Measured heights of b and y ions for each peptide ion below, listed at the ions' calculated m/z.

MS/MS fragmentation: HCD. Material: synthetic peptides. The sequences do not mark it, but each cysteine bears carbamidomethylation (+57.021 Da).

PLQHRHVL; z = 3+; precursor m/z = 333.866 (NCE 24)
x = 385.214 | y = 999 | ann = b6^2+ / x = 451.770 | y = 960 | ann = y7^2+ / x = 434.749 | y = 253 | ann = b7^2+ / x = 395.228 | y = 223 | ann = y6^2+ / x = 661.389 | y = 155 | ann = y5 / x = 132.102 | y = 153 | ann = y1 / x = 331.198 | y = 101 | ann = y5^2+ / x = 769.422 | y = 92 | ann = b6 / x = 231.170 | y = 88 | ann = y2 / x = 632.363 | y = 87 | ann = b5 /
x = 211.144 | y = 62 | ann = b2 / x = 524.330 | y = 50 | ann = y4 / x = 316.685 | y = 40 | ann = b5^2+ / x = 339.203 | y = 34 | ann = b3 / x = 789.448 | y = 29 | ann = y6 / x = 368.229 | y = 25 | ann = y3 / x = 476.262 | y = 13 | ann = b4

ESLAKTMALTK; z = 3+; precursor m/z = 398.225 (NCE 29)
x = 248.160 | y = 999 | ann = y2 / x = 664.370 | y = 856 | ann = y6 / x = 432.282 | y = 702 | ann = y4 / x = 147.113 | y = 654 | ann = y1 / x = 563.322 | y = 371 | ann = y5 / x = 361.245 | y = 360 | ann = y3 / x = 396.736 | y = 233 | ann = y7^2+ / x = 792.465 | y = 133 | ann = y7 / x = 488.797 | y = 107 | ann = y9^2+ / x = 863.502 | y = 93 | ann = y8 /
x = 532.313 | y = 75 | ann = y10^2+ / x = 217.082 | y = 49 | ann = b2

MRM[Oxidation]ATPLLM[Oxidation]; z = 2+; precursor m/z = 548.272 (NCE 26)
x = 166.053 | y = 999 | ann = y1 / x = 930.490 | y = 769 | ann = b8 / x = 817.406 | y = 657 | ann = b7 / x = 279.137 | y = 634 | ann = y2 / x = 489.274 | y = 461 | ann = y4 / x = 607.269 | y = 456 | ann = b5 / x = 465.749 | y = 181 | ann = b8^2+ / x = 409.207 | y = 104 | ann = b7^2+ / x = 352.665 | y = 67 | ann = b6^2+ / x = 506.221 | y = 37 | ann = b4 /
x = 590.322 | y = 24 | ann = y5 / x = 392.221 | y = 17 | ann = y3 / x = 288.149 | y = 10 | ann = b2 / x = 435.184 | y = 8 | ann = b3 / x = 304.138 | y = 8 | ann = b5^2+ / x = 704.322 | y = 4 | ann = b6 / x = 964.495 | y = 3 | ann = y8 / x = 808.394 | y = 3 | ann = y7

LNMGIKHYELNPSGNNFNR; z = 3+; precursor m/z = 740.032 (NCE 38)
x = 905.422 | y = 999 | ann = y8 / x = 175.119 | y = 852 | ann = y1 / x = 808.370 | y = 637 | ann = y7 / x = 228.134 | y = 497 | ann = b2 / x = 721.338 | y = 449 | ann = y6 / x = 1019.465 | y = 249 | ann = y9 / x = 1424.655 | y = 157 | ann = y12 / x = 550.273 | y = 139 | ann = y4 / x = 543.774 | y = 132 | ann = b9^2+ / x = 436.230 | y = 125 | ann = y3 /
x = 1261.592 | y = 117 | ann = y11 / x = 1132.549 | y = 104 | ann = y10

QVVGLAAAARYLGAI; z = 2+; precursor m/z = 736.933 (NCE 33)
x = 976.557 | y = 999 | ann = y10 / x = 1245.731 | y = 866 | ann = y13 / x = 228.134 | y = 856 | ann = b2 / x = 1146.663 | y = 840 | ann = y12 / x = 905.520 | y = 754 | ann = y9 / x = 834.483 | y = 442 | ann = y8 / x = 763.446 | y = 273 | ann = y7 / x = 327.203 | y = 255 | ann = b3 / x = 384.224 | y = 173 | ann = b4 / x = 1089.641 | y = 170 | ann = y11 /
x = 1100.621 | y = 152 | ann = b11 / x = 132.102 | y = 142 | ann = y1 / x = 692.409 | y = 123 | ann = y6 / x = 203.139 | y = 78 | ann = y2 / x = 497.308 | y = 71 | ann = b5 / x = 568.345 | y = 43 | ann = b6 / x = 260.160 | y = 40 | ann = y3 / x = 1213.705 | y = 36 | ann = b12 / x = 671.385 | y = 32 | ann = b14^2+ / x = 1344.800 | y = 31 | ann = y14 /
x = 937.558 | y = 30 | ann = b10 / x = 710.420 | y = 29 | ann = b8 / x = 639.382 | y = 24 | ann = b7 / x = 373.245 | y = 19 | ann = y4 / x = 1270.727 | y = 16 | ann = b13 / x = 536.308 | y = 16 | ann = y5 / x = 550.814 | y = 14 | ann = b11^2+ / x = 1341.764 | y = 11 | ann = b14 / x = 623.369 | y = 9 | ann = y13^2+ / x = 635.867 | y = 7 | ann = b13^2+

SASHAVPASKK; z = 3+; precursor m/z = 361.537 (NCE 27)
x = 530.330 | y = 999 | ann = y5 / x = 361.185 | y = 888 | ann = b8^2+ / x = 265.668 | y = 594 | ann = y5^2+ / x = 454.204 | y = 572 | ann = b5 / x = 433.277 | y = 346 | ann = y4 / x = 553.273 | y = 325 | ann = b6 / x = 362.240 | y = 275 | ann = y3 / x = 462.767 | y = 267 | ann = y9^2+ / x = 700.435 | y = 209 | ann = y7 / x = 159.076 | y = 189 | ann = b2 /
x = 383.167 | y = 186 | ann = b4 / x = 147.113 | y = 150 | ann = y1 / x = 498.285 | y = 124 | ann = y10^2+ / x = 419.251 | y = 107 | ann = y8^2+ / x = 227.606 | y = 104 | ann = b5^2+ / x = 275.208 | y = 81 | ann = y2 / x = 629.398 | y = 66 | ann = y6 / x = 325.666 | y = 63 | ann = b7^2+ / x = 277.140 | y = 51 | ann = b6^2+

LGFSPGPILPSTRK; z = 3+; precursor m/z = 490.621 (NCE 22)
x = 533.324 | y = 999 | ann = y10^2+ / x = 678.885 | y = 759 | ann = y13^2+ / x = 576.840 | y = 539 | ann = y11^2+ / x = 650.375 | y = 431 | ann = y12^2+ / x = 588.346 | y = 346 | ann = y5 / x = 294.677 | y = 147 | ann = y5^2+ / x = 171.113 | y = 139 | ann = b2 / x = 491.294 | y = 122 | ann = y4 / x = 769.424 | y = 103 | ann = b8 / x = 405.213 | y = 75 | ann = b4 /
x = 484.798 | y = 66 | ann = y9^2+ / x = 318.181 | y = 65 | ann = b3 / x = 456.287 | y = 44 | ann = y8^2+ / x = 701.430 | y = 42 | ann = y6 / x = 559.287 | y = 30 | ann = b6 / x = 351.219 | y = 29 | ann = y6^2+ / x = 882.508 | y = 24 | ann = b9 / x = 656.340 | y = 18 | ann = b7 / x = 911.567 | y = 9 | ann = y8 / x = 968.589 | y = 9 | ann = y9 /
x = 1065.641 | y = 9 | ann = y10 / x = 814.515 | y = 6 | ann = y7 / x = 502.266 | y = 5 | ann = b5 / x = 404.262 | y = 3 | ann = y3 / x = 662.375 | y = 2 | ann = b13^2+

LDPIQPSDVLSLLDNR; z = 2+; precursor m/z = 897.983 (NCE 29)
x = 1228.653 | y = 999 | ann = y11 / x = 783.928 | y = 257 | ann = y14^2+ / x = 567.314 | y = 173 | ann = b5 / x = 326.171 | y = 144 | ann = b3 / x = 289.162 | y = 124 | ann = y2 / x = 1356.712 | y = 121 | ann = y12 / x = 717.389 | y = 80 | ann = y6 / x = 830.473 | y = 67 | ann = y7 / x = 439.255 | y = 63 | ann = b4 / x = 929.541 | y = 57 | ann = y8 /
x = 678.859 | y = 42 | ann = y12^2+ / x = 1131.600 | y = 36 | ann = y10 / x = 404.189 | y = 36 | ann = y3 / x = 517.273 | y = 36 | ann = y4 / x = 614.830 | y = 28 | ann = y11^2+ / x = 630.357 | y = 26 | ann = y5 / x = 1044.568 | y = 20 | ann = y9 / x = 229.118 | y = 18 | ann = b2 / x = 1469.796 | y = 17 | ann = y13 / x = 1566.849 | y = 12 | ann = y14 /
x = 841.441 | y = 9 | ann = y15^2+ / x = 175.119 | y = 9 | ann = y1 / x = 965.494 | y = 8 | ann = b9 / x = 1278.694 | y = 7 | ann = b12 / x = 664.366 | y = 6 | ann = b6 / x = 1078.578 | y = 4 | ann = b10 / x = 866.425 | y = 1 | ann = b8 / x = 1391.778 | y = 1 | ann = b13

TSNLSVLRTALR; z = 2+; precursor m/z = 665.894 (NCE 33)
x = 175.119 | y = 999 | ann = y1 / x = 1156.668 | y = 357 | ann = b11 / x = 303.130 | y = 243 | ann = b3 / x = 460.288 | y = 163 | ann = y4 / x = 189.087 | y = 118 | ann = b2 / x = 615.370 | y = 106 | ann = y11^2+ / x = 416.214 | y = 97 | ann = b4 / x = 571.854 | y = 87 | ann = y10^2+ / x = 1043.584 | y = 79 | ann = b10 / x = 514.832 | y = 71 | ann = y9^2+ /
x = 915.573 | y = 60 | ann = y8 / x = 288.203 | y = 60 | ann = y2 / x = 871.500 | y = 56 | ann = b8 / x = 503.246 | y = 49 | ann = b5 / x = 359.240 | y = 46 | ann = y3 / x = 458.290 | y = 42 | ann = y8^2+ / x = 602.314 | y = 36 | ann = b6 / x = 414.774 | y = 29 | ann = y7^2+ / x = 616.389 | y = 24 | ann = y5 / x = 578.838 | y = 24 | ann = b11^2+

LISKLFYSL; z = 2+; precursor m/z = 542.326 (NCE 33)
x = 857.477 | y = 999 | ann = y7 / x = 219.134 | y = 715 | ann = y2 / x = 132.102 | y = 576 | ann = y1 / x = 227.175 | y = 379 | ann = b2 / x = 970.561 | y = 143 | ann = y8 / x = 702.455 | y = 142 | ann = b6 / x = 555.386 | y = 123 | ann = b5 / x = 865.518 | y = 123 | ann = b7 / x = 442.302 | y = 85 | ann = b4 / x = 382.197 | y = 83 | ann = y3 /
x = 770.445 | y = 77 | ann = y6 / x = 952.550 | y = 75 | ann = b8 / x = 529.266 | y = 61 | ann = y4 / x = 314.207 | y = 44 | ann = b3 / x = 642.350 | y = 26 | ann = y5

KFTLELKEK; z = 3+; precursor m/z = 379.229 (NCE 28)
x = 646.377 | y = 999 | ann = y5 / x = 517.334 | y = 977 | ann = y4 / x = 404.250 | y = 902 | ann = y3 / x = 759.461 | y = 893 | ann = y6 / x = 259.171 | y = 873 | ann = y4^2+ / x = 504.292 | y = 828 | ann = y8^2+ / x = 860.509 | y = 457 | ann = y7 / x = 860.524 | y = 457 | ann = b7 / x = 276.155 | y = 452 | ann = y2 / x = 377.218 | y = 410 | ann = b3 /
x = 430.758 | y = 349 | ann = y7^2+ / x = 430.766 | y = 349 | ann = b7^2+ / x = 490.302 | y = 332 | ann = b4 / x = 147.113 | y = 226 | ann = y1 / x = 619.345 | y = 212 | ann = b5 / x = 495.287 | y = 192 | ann = b8^2+ / x = 380.234 | y = 189 | ann = y6^2+ / x = 732.429 | y = 107 | ann = b6 / x = 202.629 | y = 34 | ann = y3^2+ / x = 323.692 | y = 22 | ann = y5^2+

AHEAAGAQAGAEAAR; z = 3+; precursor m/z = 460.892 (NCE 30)
x = 574.294 | y = 999 | ann = y6 / x = 645.331 | y = 583 | ann = y7 / x = 537.242 | y = 558 | ann = b6 / x = 608.279 | y = 489 | ann = b7 / x = 304.643 | y = 314 | ann = b7^2+ / x = 446.236 | y = 293 | ann = y4 / x = 517.273 | y = 255 | ann = y5 / x = 736.337 | y = 206 | ann = b8 / x = 317.193 | y = 198 | ann = y3 / x = 368.672 | y = 139 | ann = b8^2+ /
x = 175.119 | y = 133 | ann = y1 / x = 480.220 | y = 122 | ann = b5 / x = 404.191 | y = 97 | ann = b9^2+ / x = 338.146 | y = 76 | ann = b3 / x = 409.183 | y = 73 | ann = b4 / x = 209.103 | y = 69 | ann = b2 / x = 246.156 | y = 61 | ann = y2 / x = 269.124 | y = 45 | ann = b6^2+ / x = 323.169 | y = 36 | ann = y7^2+ / x = 259.140 | y = 36 | ann = y5^2+ /
x = 807.374 | y = 35 | ann = b9

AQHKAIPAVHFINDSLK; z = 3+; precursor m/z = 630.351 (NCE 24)
x = 487.259 | y = 999 | ann = y8^2+ / x = 527.301 | y = 959 | ann = b10^2+ / x = 620.838 | y = 949 | ann = y11^2+ / x = 836.451 | y = 879 | ann = y7 / x = 712.898 | y = 763 | ann = y13^2+ / x = 776.946 | y = 707 | ann = y14^2+ / x = 845.475 | y = 622 | ann = y15^2+ / x = 689.383 | y = 521 | ann = y6 / x = 815.428 | y = 456 | ann = b15^2+ / x = 916.536 | y = 439 | ann = b9 /
x = 600.835 | y = 414 | ann = b11^2+ / x = 147.113 | y = 389 | ann = y1 / x = 337.162 | y = 385 | ann = b3 / x = 771.912 | y = 364 | ann = b14^2+ / x = 973.510 | y = 332 | ann = y8 / x = 465.257 | y = 284 | ann = b4 / x = 871.970 | y = 264 | ann = b16^2+ / x = 458.772 | y = 261 | ann = b9^2+ / x = 200.103 | y = 233 | ann = b2 / x = 347.229 | y = 223 | ann = y3 /
x = 649.378 | y = 221 | ann = b6 / x = 536.793 | y = 155 | ann = y9^2+ / x = 536.294 | y = 133 | ann = b5 / x = 576.299 | y = 129 | ann = y5 / x = 677.380 | y = 125 | ann = y12^2+ / x = 657.378 | y = 93 | ann = b12^2+ / x = 1240.668 | y = 83 | ann = y11 / x = 409.238 | y = 61 | ann = b8^2+

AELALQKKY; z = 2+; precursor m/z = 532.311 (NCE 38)
x = 201.087 | y = 999 | ann = b2 / x = 314.171 | y = 325 | ann = b3 / x = 438.271 | y = 293 | ann = y3 / x = 750.451 | y = 280 | ann = y6 / x = 310.176 | y = 238 | ann = y2 / x = 679.414 | y = 200 | ann = y5 / x = 863.535 | y = 156 | ann = y7 / x = 566.330 | y = 127 | ann = y4 / x = 432.271 | y = 122 | ann = y7^2+ / x = 182.081 | y = 108 | ann = y1 /
x = 375.729 | y = 103 | ann = y6^2+ / x = 385.208 | y = 98 | ann = b4 / x = 340.211 | y = 48 | ann = y5^2+ / x = 992.578 | y = 17 | ann = y8 / x = 496.792 | y = 15 | ann = y8^2+ / x = 626.351 | y = 8 | ann = b6